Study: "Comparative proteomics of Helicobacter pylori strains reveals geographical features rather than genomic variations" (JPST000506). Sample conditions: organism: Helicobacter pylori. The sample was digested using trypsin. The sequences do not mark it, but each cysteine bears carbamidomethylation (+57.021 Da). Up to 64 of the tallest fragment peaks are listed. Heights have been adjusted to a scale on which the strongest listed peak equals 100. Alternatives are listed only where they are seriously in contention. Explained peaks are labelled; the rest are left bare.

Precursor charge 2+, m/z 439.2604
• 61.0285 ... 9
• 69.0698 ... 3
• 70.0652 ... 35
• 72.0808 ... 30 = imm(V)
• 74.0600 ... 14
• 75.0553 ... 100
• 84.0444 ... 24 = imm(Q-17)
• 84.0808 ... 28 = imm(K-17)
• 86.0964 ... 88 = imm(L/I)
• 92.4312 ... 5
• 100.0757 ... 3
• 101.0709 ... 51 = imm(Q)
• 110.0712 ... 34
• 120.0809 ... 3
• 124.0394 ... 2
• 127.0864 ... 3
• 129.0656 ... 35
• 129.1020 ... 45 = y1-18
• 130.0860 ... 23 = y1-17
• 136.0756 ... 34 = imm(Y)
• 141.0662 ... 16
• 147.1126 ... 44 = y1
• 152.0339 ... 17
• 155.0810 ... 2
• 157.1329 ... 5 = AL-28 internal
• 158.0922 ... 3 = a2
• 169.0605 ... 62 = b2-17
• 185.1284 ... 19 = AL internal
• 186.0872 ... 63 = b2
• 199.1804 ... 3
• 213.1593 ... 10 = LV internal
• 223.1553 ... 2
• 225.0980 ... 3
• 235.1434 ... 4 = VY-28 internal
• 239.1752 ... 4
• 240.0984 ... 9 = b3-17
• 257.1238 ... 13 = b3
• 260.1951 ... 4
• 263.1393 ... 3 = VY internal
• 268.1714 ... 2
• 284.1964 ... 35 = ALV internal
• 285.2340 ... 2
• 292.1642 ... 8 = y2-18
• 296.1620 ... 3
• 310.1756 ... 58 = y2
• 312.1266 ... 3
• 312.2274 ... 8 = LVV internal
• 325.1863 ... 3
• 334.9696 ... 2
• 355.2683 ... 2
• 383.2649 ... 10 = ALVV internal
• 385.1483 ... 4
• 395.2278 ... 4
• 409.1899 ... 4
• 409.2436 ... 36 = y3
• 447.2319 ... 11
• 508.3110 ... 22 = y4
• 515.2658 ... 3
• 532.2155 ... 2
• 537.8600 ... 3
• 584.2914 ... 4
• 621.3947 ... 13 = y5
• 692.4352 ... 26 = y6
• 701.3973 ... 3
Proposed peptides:
#1 GQALVVYK (very high)
Modified residues: none
Calculated mass: 876.5069 Da
Precursor mass error: -0.7 ppm
Protein's organism: Helicobacter pylori
Precursor neutral mass: 876.506 Da
Stretches of unproven order: G1-Q2